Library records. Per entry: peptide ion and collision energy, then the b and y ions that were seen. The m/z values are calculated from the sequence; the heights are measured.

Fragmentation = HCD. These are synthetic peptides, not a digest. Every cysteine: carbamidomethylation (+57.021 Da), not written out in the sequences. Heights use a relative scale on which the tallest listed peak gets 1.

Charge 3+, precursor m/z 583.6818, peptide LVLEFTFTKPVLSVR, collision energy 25
[175.1190,0.01] <y1+>
[213.1598,0.20] <b2+>
[326.2438,0.02] <b3+>
[335.7159,0.02] <y6++>
[361.2194,0.01] <y3+>
[399.7634,0.01] <y7++>
[450.2873,0.01] <y8++>
[455.2864,0.01] <b4+>
[474.3035,0.01] <y4+>
[523.8215,0.02] <y9++>
[540.3104,0.01] <b9++>
[573.3719,0.01] <y5+>
[574.3453,0.04] <y10++>
[647.8795,0.15] <y11++>
[670.4246,0.08] <y6+>
[703.4025,0.02] <b6+>
[712.4008,0.18] <y12++>
[768.9429,1.00] <y13++>
[798.5196,0.01] <y7+>
[818.4771,0.08] <y14++>
[850.4709,0.01] <b7+>
[899.5673,0.01] <y8+>
[951.5186,0.01] <b8+>
[1046.6357,0.01] <y9+>
[1147.6833,0.01] <y10+>
[1294.7518,0.01] <y11+>

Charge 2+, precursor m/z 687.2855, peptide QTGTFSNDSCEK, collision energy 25
[147.1128,0.06] <y1+>
[230.1135,0.25] <b2+>
[276.1554,0.06] <y2+>
[287.1350,0.02] <b3+>
[388.1827,0.06] <b4+>
[436.1860,0.06] <y3+>
[493.6978,0.08] <y8++>
[523.2181,0.21] <y4+>
[535.2511,0.02] <b5+>
[544.2217,0.03] <y9++>
[572.7324,0.05] <y10++>
[623.2562,0.05] <y11++>
[638.2450,0.16] <y5+>
[752.2880,0.31] <y6+>
[839.3199,1.00] <y7+>
[851.3530,0.02] <b8+>
[986.3884,0.52] <y8+>
[1087.4360,0.09] <y9+>
[1144.4575,0.45] <y10+>
[1227.4583,0.02] <b11+>
[1245.5052,0.07] <y11+>

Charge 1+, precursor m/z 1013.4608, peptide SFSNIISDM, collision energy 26
[150.0583,0.01] <y1+>
[235.1077,0.06] <b2+>
[265.0853,0.02] <y2+>
[322.1397,0.02] <b3+>
[352.1173,0.03] <y3+>
[436.1827,0.26] <b4+>
[465.2014,0.07] <y4+>
[549.2667,1.00] <b5+>
[578.2854,0.05] <y5+>
[662.3508,0.35] <b6+>
[692.3284,0.02] <y6+>
[749.3828,0.09] <b7+>
[779.3604,0.03] <y7+>
[864.4098,0.08] <b8+>

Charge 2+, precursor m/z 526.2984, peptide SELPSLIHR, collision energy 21
[175.1190,0.04] <y1+>
[217.0819,0.50] <b2+>
[312.1779,0.05] <y2+>
[330.1660,0.30] <b3+>
[361.7190,0.59] <y6++>
[418.2610,0.49] <y7++>
[425.2619,0.05] <y3+>
[427.2187,0.02] <b4+>
[482.7823,0.01] <y8++>
[514.2507,0.01] <b5+>
[538.3460,0.02] <y4+>
[625.3780,0.05] <y5+>
[627.3348,0.02] <b6+>
[722.4308,1.00] <y6+>
[740.4189,0.02] <b7+>
[835.5148,0.09] <y7+>
[877.4778,0.03] <b8+>

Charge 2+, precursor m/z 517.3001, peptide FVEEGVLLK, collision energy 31
[147.1128,0.12] <y1+>
[247.1441,0.31] <b2+>
[260.1969,0.10] <y2+>
[373.2809,0.12] <y3+>
[376.1867,0.05] <b3+>
[443.7658,0.01] <y8++>
[472.3493,0.02] <y4+>
[529.3708,0.14] <y5+>
[658.4134,0.18] <y6+>
[774.4033,0.01] <b7+>
[787.4560,1.00] <y7+>
[886.5244,0.16] <y8+>

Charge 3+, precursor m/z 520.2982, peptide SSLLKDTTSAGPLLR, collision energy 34
[175.0713,0.16] <b2+>
[175.1190,0.19] <y1+>
[249.6736,0.45] <y4++>
[278.1843,0.13] <y5++>
[288.1554,0.12] <b3+>
[288.2030,0.14] <y2+>
[357.2189,0.04] <y7++>
[401.2395,0.06] <b4+>
[401.2871,0.26] <y3+>
[498.3398,0.65] <y4+>
[529.3344,0.01] <b5+>
[555.3613,1.00] <y5+>
[579.8275,0.12] <y11++>
[626.3984,0.46] <y6+>
[636.3695,0.05] <y12++>
[644.3614,0.06] <b6+>
[692.9116,0.03] <y13++>
[713.4304,0.47] <y7+>
[745.4091,0.09] <b7+>
[814.4781,0.09] <y8+>
[846.4567,0.05] <b8+>
[933.4888,0.03] <b9+>
[1030.5527,0.16] <y10+>
[1158.6477,0.03] <y11+>

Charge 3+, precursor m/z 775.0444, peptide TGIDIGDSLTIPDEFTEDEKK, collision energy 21
[147.1128,0.02] <y1+>
[159.0764,0.06] <b2+>
[272.1605,0.15] <b3+>
[275.2078,0.02] <y2+>
[387.1874,0.30] <b4+>
[404.2504,0.01] <y3+>
[500.2715,0.22] <b5+>
[557.2930,0.04] <b6+>
[619.2828,0.37] <y10++>
[648.3199,0.01] <y5+>
[672.3199,0.03] <b7+>
[675.8248,0.04] <y11++>
[726.3486,0.06] <y12++>
[749.3676,0.03] <y6+>
[782.8907,0.04] <y13++>
[826.4067,0.09] <y14++>
[872.4360,0.02] <b9+>
[883.9202,0.12] <y15++>
[896.4360,0.02] <y7+>
[912.4309,1.00] <y16++>
[968.9730,0.28] <y17++>
[973.4836,0.05] <b10+>
[1025.4786,0.02] <y8+>
[1026.4865,0.65] <y18++>
[1083.0284,0.05] <y19++>
[1086.5677,0.03] <b11+>
[1111.5392,0.02] <y20++>
[1237.5583,0.23] <y10+>
[1350.6423,0.02] <y11+>
[1451.6901,0.02] <y12+>